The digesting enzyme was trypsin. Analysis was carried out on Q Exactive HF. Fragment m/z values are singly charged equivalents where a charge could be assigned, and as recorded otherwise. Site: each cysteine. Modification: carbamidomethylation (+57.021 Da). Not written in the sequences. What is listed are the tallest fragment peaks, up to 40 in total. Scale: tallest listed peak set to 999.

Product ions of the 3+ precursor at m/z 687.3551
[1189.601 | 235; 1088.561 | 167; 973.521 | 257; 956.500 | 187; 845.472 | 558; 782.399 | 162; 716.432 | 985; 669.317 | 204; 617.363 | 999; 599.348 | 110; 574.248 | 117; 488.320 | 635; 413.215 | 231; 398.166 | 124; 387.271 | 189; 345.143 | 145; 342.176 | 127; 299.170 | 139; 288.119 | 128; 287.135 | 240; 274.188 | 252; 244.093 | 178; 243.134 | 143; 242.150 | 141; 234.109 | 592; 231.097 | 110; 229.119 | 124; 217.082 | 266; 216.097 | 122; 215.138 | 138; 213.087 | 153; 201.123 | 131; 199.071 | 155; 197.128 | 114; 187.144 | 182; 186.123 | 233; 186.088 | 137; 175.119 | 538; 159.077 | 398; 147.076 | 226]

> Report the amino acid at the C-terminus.
Arginine (R)

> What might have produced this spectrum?
SAETGQLLATDQEVETLVR (0.99)

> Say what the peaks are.
175.119 y_1 | 274.188 y_2 | 387.271 y_3 | 488.320 y_4 | 617.363 y_5 | 716.432 y_6 | 845.472 y_7 | 1088.561 y_9 | 1189.601 y_10 | 159.077 b_2 | 288.119 b_3 | 574.248 b_6 | 599.348 y_5-H2O | 956.500 y_8-NH3 | 669.317 b_7-H2O | 782.399 b_8-H2O | 186.088 int GQ | 187.144 int TL-CO | 197.128 int TL-H2O | 199.071 int TD-H2O | 201.123 int EV-CO | 213.087 int ET-H2O | 215.138 int TL | 216.097 int DQ-CO | 217.082 int TD | 229.119 int EV | 231.097 int ET | 242.150 int QL | 244.093 int DQ | 287.135 int TGQ | 299.170 int GQL | 345.143 int TDQ

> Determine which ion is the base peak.
The peak at m/z 617.363 is assigned to y_5, which represents the last 5 residues (ETLVR), charge 1+.

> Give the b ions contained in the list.
b2, b3 and b6.

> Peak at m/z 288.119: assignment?
m/z 288.119, ion b_3, the first 3 residues (SAE), charge 1+.